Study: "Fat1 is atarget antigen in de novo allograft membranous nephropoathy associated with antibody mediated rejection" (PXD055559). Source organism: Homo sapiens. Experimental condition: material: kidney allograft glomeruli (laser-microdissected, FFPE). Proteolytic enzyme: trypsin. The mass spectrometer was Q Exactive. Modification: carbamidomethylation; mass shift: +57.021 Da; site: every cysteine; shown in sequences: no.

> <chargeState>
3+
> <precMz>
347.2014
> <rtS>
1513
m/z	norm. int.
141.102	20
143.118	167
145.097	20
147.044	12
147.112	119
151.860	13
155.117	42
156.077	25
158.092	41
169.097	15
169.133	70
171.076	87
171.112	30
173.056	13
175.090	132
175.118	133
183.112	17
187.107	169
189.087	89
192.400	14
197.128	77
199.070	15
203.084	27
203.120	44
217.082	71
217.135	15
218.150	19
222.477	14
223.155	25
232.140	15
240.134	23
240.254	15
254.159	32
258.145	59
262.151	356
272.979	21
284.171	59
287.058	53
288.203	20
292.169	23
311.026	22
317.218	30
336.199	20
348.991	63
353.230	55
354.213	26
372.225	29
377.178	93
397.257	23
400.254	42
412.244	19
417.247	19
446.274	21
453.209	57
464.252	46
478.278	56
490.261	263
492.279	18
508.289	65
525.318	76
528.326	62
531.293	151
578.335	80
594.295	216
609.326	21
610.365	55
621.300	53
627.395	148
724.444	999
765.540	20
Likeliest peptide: TDVPVRPQK
Chance of being right: 99%
Modifications: none
Elemental formula: C45H78N14O14
Calculated monoisotopic mass: 1038.5822 Da
Mass error: +0.2 ppm
Backbone bonds with an ion: 6 of 8
Species: Homo sapiens
Residues the ladder does not order: T1-D2, P7-Q8
Peak labels:
- y1, 147.112
- a2, 189.087
- b2-18, 199.070
- b2, 217.082
- y2-17, 258.145
- int. PVR, 353.230
- y6-17^2+, 354.213
- y3, 372.225
- y4, 528.326
- y5-17, 610.365
- y5, 627.395
- y6, 724.444